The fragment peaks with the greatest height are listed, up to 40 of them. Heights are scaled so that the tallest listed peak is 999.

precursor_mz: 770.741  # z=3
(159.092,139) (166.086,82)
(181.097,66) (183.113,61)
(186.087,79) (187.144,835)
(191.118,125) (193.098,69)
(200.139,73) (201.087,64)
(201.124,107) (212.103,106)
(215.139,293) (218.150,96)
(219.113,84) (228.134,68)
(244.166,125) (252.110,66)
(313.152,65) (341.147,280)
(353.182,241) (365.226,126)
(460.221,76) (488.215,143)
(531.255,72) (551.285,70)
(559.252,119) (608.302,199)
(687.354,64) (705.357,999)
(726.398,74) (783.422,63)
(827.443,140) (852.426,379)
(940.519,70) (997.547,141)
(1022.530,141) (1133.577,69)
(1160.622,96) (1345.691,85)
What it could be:
1. TLFTIHNIGYQGLFPGGEFAK - 0.99
Modified residues: none
Chemical formula: C110H160N26O29
Theoretical neutral mass: 2309.1845 Da
Intensity explained: 80%
Bonds covered: 12 of 20
Protein match: Glycogen synthase (glgA, A0A0K2GFS6)
Residues: 176-196
Organism: Nitrospira moscoviensis
Assignments: 705.36 (y_7), 187.14 (a_2), 852.43 (y_8), 215.14 (b_2), 341.15 (internal-PGGE), 353.18 (y_7++), 608.30 (y_6), 488.22 (internal-PGGEF), 1022.53 (y_10), 997.55 (b_9), 827.44 (b_7), 191.12 (internal-FA-CO), 559.25 (internal-PGGEFA), 201.12 (y_2-NH3), 212.10 (internal-PGG), 218.15 (y_2), 1345.69 (b_12), 219.11 (internal-FA), 186.09 (internal-QG), 200.14 (y_2-H2O), 940.52 (b_8), 551.29 (y_5), 228.13 (internal-NI), 252.11 (internal-HN), 183.11 (y_3++)

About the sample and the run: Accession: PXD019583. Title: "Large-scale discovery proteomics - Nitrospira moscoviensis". Sample organism: Nitrospira moscoviensis. The protease used was trypsin. The peptides were measured on Q Exactive.